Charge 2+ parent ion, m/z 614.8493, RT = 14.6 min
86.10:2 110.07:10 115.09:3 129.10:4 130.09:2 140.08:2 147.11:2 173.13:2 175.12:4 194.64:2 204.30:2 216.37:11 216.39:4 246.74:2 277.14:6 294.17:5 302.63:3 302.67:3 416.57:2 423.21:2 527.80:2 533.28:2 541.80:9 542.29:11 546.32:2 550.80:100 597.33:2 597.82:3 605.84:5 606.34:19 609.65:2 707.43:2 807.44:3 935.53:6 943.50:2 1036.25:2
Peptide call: HREVVASFRK, 99%
Molecular formula: C54H89N19O14; Calculated mass: 1227.6836 Da; Error: +0.3 ppm; Explained intensity: 32%; Source protein: Citrate synthase (EmuJ_001028500, A0A068YK77); Organism: Echinococcus multilocularis; Measured neutral mass: 1227.684 Da; Residues the ladder does not order: V5-R9
Peaks accounted for: 110.07 = Imm-H, 129.10 = y1-H2O, 130.09 = y1-NH3, 147.11 = y1, 277.14 = b2-NH3, 294.17 = b2, 423.21 = b3, 533.28 = b9-NH3 2+, 541.80 = b9 2+, 546.32 = y9 2+, 605.84 = precursor-H2O 2+, 606.34 = precursor-NH3 2+, 707.43 = y6, 935.53 = y8

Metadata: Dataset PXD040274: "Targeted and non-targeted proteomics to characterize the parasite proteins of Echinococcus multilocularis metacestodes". The material is from Echinococcus multilocularis. The proteins had been digested by trypsin. The technique used to fragment the peptides was HCD.